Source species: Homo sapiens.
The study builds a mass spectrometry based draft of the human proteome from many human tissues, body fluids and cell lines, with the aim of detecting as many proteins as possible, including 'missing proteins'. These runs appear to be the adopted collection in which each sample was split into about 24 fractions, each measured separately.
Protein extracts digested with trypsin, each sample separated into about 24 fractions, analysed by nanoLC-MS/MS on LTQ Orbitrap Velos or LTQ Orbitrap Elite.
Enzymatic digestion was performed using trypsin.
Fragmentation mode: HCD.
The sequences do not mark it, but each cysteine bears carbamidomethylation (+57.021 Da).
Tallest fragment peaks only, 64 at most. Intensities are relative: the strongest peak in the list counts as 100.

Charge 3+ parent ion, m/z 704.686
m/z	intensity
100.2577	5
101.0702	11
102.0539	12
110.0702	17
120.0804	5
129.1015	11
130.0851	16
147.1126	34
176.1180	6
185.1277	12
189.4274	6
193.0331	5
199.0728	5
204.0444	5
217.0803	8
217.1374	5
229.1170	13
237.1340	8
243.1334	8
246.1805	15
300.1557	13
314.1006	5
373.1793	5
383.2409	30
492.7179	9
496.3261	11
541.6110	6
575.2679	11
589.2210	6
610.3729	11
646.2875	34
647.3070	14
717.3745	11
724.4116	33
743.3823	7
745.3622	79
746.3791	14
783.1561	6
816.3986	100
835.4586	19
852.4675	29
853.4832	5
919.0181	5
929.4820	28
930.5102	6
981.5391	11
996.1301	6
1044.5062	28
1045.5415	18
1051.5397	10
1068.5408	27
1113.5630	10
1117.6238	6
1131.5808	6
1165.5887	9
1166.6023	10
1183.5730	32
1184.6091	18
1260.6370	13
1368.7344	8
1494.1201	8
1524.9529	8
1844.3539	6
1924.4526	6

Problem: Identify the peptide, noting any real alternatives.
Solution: (ac)-DNRFAVALDSEQNNIHVK
Confidence in the match: 0.99

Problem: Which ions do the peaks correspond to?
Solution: b7 (816.3986); b6 (745.3622); y1 (147.1126); b5 (646.2875); y6 (724.4116); y10 (1183.5730); y3 (383.2409); y7 (852.4675); b9 (1044.5062); b8 (929.4820); y9 (1068.5408); y7-NH3 (835.4586); imm(H) (110.0702); y1-NH3 (130.0851); y2 (246.1805); internal-LD (229.1170); internal-ALD (300.1557); internal-AL (185.1277); imm(E) (102.0539); b4 (575.2679); y1-H2O (129.1015); y5 (610.3729); imm(Q) (101.0702); y4 (496.3261); internal-SE (217.0803); internal-HV (237.1340); imm(F) (120.0804); internal-SE-H2O (199.0728); b6(2+) (373.1793)

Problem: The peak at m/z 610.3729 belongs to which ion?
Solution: The signal at m/z 610.3729 corresponds to y5, namely the last 5 residues (NIHVK), charge 1+.